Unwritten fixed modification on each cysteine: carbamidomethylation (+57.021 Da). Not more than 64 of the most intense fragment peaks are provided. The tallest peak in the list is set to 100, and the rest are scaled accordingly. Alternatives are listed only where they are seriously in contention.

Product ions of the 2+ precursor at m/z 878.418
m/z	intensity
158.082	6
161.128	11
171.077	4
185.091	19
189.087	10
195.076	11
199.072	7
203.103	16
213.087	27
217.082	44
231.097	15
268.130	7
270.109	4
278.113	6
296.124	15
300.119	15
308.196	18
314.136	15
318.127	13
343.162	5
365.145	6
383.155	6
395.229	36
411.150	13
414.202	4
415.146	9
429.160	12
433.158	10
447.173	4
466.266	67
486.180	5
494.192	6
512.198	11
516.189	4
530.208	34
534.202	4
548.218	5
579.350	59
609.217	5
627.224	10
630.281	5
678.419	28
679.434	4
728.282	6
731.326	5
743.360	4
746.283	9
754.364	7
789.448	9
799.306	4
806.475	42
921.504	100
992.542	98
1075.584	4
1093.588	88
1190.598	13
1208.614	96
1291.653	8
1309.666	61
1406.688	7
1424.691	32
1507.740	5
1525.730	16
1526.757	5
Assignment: not identified
Observed mass: 1754.821 Da

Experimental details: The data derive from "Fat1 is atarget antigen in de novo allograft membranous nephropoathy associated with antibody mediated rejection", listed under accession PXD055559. Sample species: Homo sapiens. The study searched for the target antigen of PLA2R-negative de novo membranous nephropathy in kidney allografts by laser microdissection of glomeruli and mass spectrometry. Glomeruli from de novo membranous nephropathy cases with concurrent antibody-mediated rejection were analysed. Proteolysis: trypsin. Acquisition was done on Q Exactive.